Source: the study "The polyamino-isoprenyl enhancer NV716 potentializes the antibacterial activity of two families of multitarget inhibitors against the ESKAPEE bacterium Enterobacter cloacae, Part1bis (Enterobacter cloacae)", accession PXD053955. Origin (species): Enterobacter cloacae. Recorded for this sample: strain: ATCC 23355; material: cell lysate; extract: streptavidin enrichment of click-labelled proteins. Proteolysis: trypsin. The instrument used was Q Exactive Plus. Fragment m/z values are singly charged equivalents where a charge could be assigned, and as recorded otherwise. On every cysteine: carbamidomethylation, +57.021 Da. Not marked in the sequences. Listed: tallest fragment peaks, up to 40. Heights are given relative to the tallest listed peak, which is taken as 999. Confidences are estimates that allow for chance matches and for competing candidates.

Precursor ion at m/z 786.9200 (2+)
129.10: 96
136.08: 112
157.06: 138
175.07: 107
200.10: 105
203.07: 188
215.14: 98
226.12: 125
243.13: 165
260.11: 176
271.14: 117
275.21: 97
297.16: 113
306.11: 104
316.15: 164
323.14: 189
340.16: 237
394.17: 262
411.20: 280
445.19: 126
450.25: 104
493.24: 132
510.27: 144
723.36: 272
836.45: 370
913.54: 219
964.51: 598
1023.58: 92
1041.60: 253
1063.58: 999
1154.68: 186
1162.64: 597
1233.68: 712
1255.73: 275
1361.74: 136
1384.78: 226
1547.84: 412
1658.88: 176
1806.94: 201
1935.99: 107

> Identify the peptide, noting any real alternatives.
NPQAVVQLCLGAFR, 99%

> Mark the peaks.
1063.58: y9
1233.68: y11
964.51: y8
1162.64: y10
836.45: y7
411.20: b4
723.36: y6
394.17: b4-NH3
340.16: b3
323.14: b3-NH3
510.27: b5
1361.74: y12
493.24: b5-NH3
226.12: internal-PQ
297.16: internal-PQA
200.10: internal-QA
450.25: y4

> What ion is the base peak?
m/z 1063.58, ion y9, the last 9 residues (VQLCLGAFR), charge 1+.